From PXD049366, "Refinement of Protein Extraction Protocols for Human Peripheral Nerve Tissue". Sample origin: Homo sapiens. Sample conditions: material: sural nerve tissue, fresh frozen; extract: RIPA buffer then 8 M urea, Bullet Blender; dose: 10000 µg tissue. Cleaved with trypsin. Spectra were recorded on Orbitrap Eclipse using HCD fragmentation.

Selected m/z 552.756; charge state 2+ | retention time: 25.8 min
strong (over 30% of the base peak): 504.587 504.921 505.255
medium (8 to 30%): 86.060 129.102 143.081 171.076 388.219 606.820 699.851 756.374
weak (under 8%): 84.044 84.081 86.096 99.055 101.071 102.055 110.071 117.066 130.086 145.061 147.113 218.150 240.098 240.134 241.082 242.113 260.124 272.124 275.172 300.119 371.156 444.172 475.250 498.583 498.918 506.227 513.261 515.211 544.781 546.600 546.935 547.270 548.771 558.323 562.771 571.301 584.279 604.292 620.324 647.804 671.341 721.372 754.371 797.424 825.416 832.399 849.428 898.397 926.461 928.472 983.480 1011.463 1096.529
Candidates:
1. EEEIEAQEK [0.90]
Mods: none
Intensity explained: 10%
Backbone bonds with an ion: 3 of 8
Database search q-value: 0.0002
Taxon: Homo sapiens
Observed mass: 1103.497 Da
Order not fixed by the main ion series: E1-I4, A6-E8
Labelled peaks: 84.044 imm(E-H2O) | 84.081 imm(K-NH3) | 86.096 imm(L/I) | 101.071 imm(Q) | 102.055 a1+ | 129.102 y1-H2O+ | 130.086 y1-NH3+ | 147.113 y1+ | 241.082 b2-H2O+ | 475.250 y4+ | 604.292 y5+